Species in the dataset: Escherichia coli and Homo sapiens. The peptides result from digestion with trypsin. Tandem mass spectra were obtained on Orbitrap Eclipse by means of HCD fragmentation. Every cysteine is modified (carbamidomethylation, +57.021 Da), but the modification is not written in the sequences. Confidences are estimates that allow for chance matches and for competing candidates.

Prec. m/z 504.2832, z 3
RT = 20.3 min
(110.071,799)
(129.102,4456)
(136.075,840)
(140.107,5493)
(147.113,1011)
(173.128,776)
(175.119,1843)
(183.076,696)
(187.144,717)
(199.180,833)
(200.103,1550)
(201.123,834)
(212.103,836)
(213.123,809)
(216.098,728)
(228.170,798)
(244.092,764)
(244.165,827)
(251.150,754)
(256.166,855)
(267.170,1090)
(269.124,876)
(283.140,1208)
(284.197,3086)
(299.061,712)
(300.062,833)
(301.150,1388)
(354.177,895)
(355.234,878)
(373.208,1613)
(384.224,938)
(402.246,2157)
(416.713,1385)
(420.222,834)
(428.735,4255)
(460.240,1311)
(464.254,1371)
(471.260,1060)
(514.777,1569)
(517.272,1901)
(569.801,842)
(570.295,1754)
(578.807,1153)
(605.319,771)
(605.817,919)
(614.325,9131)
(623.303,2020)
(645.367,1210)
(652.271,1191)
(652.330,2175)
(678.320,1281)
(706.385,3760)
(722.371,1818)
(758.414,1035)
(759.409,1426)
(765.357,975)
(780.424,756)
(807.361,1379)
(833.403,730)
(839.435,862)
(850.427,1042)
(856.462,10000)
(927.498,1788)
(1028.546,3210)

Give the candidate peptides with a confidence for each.
VK(prop)AQTAPNKDVQR
Confidence: good

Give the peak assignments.
856.462: y(7)
614.325: y(11)++
428.735: y(7)++
706.385: y(12)++
1028.546: y(9)
284.197: b(2)
402.246: y(3)
517.272: y(4)
175.119: y(1)
927.498: y(8)
570.295: y(10)-NH3++
514.777: y(9)++
200.103: int AQ
759.409: y(6)
301.150: int AQT
464.254: y(8)++
645.367: y(5)
283.140: int APN
578.807: y(10)++
267.170: b(2)-NH3
471.260: y(12)+++
384.224: int K(prop)AQ
605.817: y(11)-NH3++
355.234: b(3)
839.435: y(7)-NH3
256.166: int K(prop)A
569.801: y(10)-H2O++
212.103: int PN
420.222: y(7)-NH3++
228.170: int K(prop)A-CO
605.319: y(11)-H2O++